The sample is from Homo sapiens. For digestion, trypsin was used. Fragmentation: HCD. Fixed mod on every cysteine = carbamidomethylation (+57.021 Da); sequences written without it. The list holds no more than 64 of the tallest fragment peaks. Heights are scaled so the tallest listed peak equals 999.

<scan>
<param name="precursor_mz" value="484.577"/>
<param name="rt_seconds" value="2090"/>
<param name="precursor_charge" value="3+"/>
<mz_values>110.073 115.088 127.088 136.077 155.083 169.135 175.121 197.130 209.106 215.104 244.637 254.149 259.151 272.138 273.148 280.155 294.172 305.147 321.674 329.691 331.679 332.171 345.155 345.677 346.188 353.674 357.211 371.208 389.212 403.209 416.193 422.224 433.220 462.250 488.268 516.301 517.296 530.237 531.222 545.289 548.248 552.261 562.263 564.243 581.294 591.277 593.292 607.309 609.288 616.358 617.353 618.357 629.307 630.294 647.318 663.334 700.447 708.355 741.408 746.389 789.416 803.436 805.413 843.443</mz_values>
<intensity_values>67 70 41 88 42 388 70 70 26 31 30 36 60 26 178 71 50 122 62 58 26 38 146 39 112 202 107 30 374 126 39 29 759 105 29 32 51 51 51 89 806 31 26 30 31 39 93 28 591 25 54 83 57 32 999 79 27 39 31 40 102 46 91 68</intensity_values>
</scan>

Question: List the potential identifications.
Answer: GPVHAM(ox)PVVDSGNR
Reliability: almost certain

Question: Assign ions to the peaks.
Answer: y_1 (175.121) | y_3 (346.188) | y_4 (433.220) | y_5 (548.248) | y_6 (647.318) | y_7 (746.389) | y_8 (843.443) | y_8^2 (422.224) | b_2 (155.083) | b_5 (462.250) | b_6 (609.288) | b_6^2 (305.147) | b_7^2 (353.674) | b_8 (805.413) | b_8^2 (403.209) | y_2-NH3 (272.138) | y_4-NH3 (416.193) | y_5-H2O (530.237) | y_5-NH3 (531.222) | y_6-H2O (629.307) | y_6-NH3 (630.294) | b_6-CH4SO (545.289) | b_6-H2O (591.277) | b_8-CH4SO (741.408) | a_2 (127.088) | a_6 (581.294) | internal-PV-CO (169.135) | internal-PV (197.130) | internal-HA (209.106) | internal-VD (215.104) | immonium H (110.073)

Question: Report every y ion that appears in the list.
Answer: y1, y3, y4, y5, y6, y7 and y8.

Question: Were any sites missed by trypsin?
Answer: No site was missed.

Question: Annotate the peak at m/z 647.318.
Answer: Ion y_6 is the peak at m/z 647.318: the last 6 residues (VDSGNR), charge 1+.